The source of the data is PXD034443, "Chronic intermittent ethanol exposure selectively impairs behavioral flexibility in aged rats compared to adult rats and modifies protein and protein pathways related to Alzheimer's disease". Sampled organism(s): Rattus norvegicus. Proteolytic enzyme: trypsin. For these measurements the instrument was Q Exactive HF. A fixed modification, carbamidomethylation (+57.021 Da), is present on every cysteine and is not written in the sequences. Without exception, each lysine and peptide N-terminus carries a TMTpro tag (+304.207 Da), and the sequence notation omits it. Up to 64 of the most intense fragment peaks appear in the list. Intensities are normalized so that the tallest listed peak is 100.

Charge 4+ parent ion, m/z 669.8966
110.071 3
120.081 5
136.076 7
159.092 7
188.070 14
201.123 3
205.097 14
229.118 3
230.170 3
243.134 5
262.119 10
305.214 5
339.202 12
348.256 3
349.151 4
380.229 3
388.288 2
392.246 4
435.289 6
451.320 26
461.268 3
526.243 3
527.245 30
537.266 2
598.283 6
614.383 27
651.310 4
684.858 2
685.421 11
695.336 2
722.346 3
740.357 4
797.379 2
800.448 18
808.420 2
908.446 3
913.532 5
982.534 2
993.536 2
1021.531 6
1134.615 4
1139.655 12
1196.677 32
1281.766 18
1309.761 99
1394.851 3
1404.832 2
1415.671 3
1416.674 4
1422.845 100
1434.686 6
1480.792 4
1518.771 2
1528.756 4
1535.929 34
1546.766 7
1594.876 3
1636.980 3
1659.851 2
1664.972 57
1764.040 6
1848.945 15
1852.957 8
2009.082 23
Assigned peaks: 451.32 is y1 +K; 614.38 is y2 +Y; 685.42 is y3 +A; 800.45 is y4 +D; 913.53 is y5 +L; 1139.66 is b5; 1196.68 is b6 +G; 1309.76 is b7 +I; 1422.85 is b8 +I; 1535.93 is b9 +L; 1664.97 is b10 +E; 1764.04 is b11 +V; 1404.83 is b8-18; 1281.77 is a7; 1394.85 is a8; 1636.98 is a10; 201.12 is internal-EV-28; 229.12 is internal-EV; 243.13 is internal-LE; 136.08 is immonium Y; 305.21 is intact tag
Likeliest peptide: KETGDGIILEVLDAYK (99%)
Molecular formula: C103[13C]21H205N21[15N]6O36
Error: +0.2 ppm
Matched intensity: 65%
Bond coverage: 11 of 15
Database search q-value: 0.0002
From protein: Protein piccolo (Pclo, Q9JKS6)
Position in protein: 2251-2266
Neutral mass: 2675.557 Da
Order taken from the database: K1-D5